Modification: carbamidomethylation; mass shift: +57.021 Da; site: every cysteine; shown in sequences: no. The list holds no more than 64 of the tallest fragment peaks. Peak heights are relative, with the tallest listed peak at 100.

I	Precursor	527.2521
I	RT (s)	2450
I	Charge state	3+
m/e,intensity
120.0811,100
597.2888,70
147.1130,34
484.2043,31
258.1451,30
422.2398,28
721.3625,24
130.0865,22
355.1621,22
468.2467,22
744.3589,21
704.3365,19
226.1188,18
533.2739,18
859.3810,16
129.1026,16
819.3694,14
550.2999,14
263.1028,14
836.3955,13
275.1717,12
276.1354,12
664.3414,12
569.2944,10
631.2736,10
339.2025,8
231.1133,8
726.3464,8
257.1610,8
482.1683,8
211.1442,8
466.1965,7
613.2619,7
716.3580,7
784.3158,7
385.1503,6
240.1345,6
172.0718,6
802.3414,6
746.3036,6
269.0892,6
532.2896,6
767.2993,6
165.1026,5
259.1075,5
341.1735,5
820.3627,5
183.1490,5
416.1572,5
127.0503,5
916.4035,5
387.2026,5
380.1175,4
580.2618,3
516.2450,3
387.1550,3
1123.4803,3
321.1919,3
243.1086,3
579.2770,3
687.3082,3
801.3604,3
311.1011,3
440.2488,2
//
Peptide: IPQEEFDGNQFQK
Chance of being right: 0.50
Close rivals: LPQEEFDGNQFQK (0.50)
These differ only by I and L, which have the same mass.
Measured neutral mass: 1578.734 Da
Interpreted peaks (first sequence): y1 147.1130, y2 275.1717, y3 422.2398, y4 550.2999, y5 664.3414, y6 721.3625, y7 836.3955, b2 211.1442, b3 339.2025, b4 468.2467, b5 597.2888, b6 744.3589, b7 859.3810, b8 916.4035, y1-H2O 129.1026, y1-NH3 130.0865, y2-H2O 257.1610, y2-NH3 258.1451, y4-H2O 532.2896, y4-NH3 533.2739, y6-NH3 704.3365, y7-NH3 819.3694, b3-H2O 321.1919, b5-H2O 579.2770, b5-NH3 580.2618, b6-H2O 726.3464, a2 183.1490, a4 440.2488, a5 569.2944, a6 716.3580, int GN 172.0718, int PQ 226.1188, int NQ 243.1086, int FD 263.1028, int QF 276.1354, int PQE 355.1621, int PQEE 484.2043, int PQEEF 631.2736, int PQEEFD 746.3036, imm(F) 120.0811

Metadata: Sample: Homo sapiens. Digest: trypsin. For these spectra the fragmentation method was HCD.